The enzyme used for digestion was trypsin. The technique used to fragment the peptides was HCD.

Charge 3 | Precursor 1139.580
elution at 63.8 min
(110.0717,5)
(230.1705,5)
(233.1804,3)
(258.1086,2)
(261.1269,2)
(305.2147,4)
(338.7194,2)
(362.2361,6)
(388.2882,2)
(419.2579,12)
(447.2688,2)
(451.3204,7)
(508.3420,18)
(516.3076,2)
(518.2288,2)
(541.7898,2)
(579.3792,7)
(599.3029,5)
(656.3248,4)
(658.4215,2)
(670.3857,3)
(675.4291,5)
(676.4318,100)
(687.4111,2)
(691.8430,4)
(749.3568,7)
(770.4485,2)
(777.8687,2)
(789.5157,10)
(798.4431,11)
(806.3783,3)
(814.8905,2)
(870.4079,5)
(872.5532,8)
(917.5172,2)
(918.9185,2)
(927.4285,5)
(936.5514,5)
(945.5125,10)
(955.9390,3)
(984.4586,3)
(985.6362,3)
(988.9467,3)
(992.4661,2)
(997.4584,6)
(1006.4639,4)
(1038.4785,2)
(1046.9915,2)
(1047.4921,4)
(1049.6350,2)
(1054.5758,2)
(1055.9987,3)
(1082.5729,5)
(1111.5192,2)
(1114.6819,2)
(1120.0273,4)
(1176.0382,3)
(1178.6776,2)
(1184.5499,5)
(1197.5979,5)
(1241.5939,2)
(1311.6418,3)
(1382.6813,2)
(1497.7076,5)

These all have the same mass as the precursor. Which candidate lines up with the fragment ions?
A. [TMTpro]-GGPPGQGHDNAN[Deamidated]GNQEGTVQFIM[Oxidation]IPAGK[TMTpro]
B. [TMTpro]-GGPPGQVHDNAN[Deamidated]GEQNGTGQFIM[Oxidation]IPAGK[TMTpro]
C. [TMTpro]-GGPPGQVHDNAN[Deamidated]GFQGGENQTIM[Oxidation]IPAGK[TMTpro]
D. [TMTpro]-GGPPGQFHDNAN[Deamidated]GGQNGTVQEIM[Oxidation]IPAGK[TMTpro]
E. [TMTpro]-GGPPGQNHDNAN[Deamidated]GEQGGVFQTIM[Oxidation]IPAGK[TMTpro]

Answer: D
Ion types: b and y; matched: 16 for A, 15 for B, 14 for C, 34 for D and 14 for E.

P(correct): 99%
Fragment assignments:
immonium H	110.07
int QE	258.11
int IM[Oxidation]	261.13
whole tag	305.21
y4^2+	338.72
b1	362.24
b2	419.26
y1	451.32
y2	508.34
b3	516.31
int QEIM[Oxidation]	518.23
b8^2+	541.79
y3	579.38
b9^2+	599.30
b10^2+	656.32
y4-18	658.42
b5	670.39
y4	676.43
b11^2+	691.84
b12^2+	749.36
a6	770.45
b13^2+	777.87
y5	789.52
b6	798.44
b14^2+	806.38
b15^2+	870.41
y6-64	872.55
a7	917.52
b16-17^2+	918.92
b16^2+	927.43
y6	936.55
b7	945.51
b17^2+	955.94
y7-64	985.64
b18-18^2+	997.46
b18^2+	1006.46
b19-18^2+	1046.99
b19-17^2+	1047.49
y7	1049.64
a8	1054.58
b19^2+	1056.00
b8	1082.57
b20-17^2+	1111.52
y8-64	1114.68
b20^2+	1120.03
b21-17^2+	1176.04
y8	1178.68
b21^2+	1184.55
b9	1197.60
b10	1311.64
b11	1382.68
b12	1497.71